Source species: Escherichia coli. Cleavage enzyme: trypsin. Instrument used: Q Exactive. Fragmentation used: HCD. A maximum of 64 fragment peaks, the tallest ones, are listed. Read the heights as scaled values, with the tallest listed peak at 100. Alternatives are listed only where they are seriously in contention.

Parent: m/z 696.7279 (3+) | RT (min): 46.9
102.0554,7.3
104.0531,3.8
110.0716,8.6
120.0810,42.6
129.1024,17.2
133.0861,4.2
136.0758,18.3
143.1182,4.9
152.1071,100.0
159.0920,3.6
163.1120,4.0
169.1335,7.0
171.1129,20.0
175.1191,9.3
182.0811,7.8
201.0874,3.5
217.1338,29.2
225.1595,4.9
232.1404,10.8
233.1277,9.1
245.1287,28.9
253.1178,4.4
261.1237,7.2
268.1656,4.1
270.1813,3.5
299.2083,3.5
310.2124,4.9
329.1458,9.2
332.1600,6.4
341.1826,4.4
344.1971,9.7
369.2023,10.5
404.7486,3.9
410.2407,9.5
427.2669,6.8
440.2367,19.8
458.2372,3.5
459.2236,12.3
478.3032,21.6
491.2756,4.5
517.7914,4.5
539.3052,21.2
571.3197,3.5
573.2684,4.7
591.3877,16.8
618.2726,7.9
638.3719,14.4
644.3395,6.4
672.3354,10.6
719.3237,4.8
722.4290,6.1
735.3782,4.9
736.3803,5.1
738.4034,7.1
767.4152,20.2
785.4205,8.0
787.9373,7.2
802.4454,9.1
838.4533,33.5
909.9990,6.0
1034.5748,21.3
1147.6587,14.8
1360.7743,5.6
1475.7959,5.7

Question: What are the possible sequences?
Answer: IGVPFVDGGVIK(+68.03)AEVVAHGR
Confidence: very high
Competing matches: nothing close

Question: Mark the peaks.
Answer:
- immonium E, 102.0554
- immonium H, 110.0716
- immonium F, 120.0810
- a2+, 143.1182
- b2+, 171.1129
- y1+, 175.1191
- internal AE, 201.0874
- internal PF-CO, 217.1338
- y2+, 232.1404
- internal PF, 245.1287
- internal K(+68.03)A, 268.1656
- b3+, 270.1813
- internal IK(+68.03), 310.2124
- internal VDGG, 329.1458
- internal VPF, 344.1971
- y3+, 369.2023
- y4+, 440.2367
- internal PFVD, 459.2236
- y9++, 517.7914
- y5+, 539.3052
- internal PFVDGG, 573.2684
- y6+, 638.3719
- y14++, 738.4034
- y7+, 767.4152
- b8+, 785.4205
- y15++, 787.9373
- y8+, 838.4533
- y17++, 909.9990
- y9+, 1034.5748
- y10+, 1147.6587
- y13+, 1360.7743
- y14+, 1475.7959

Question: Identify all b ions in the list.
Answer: b2, b3 and b8.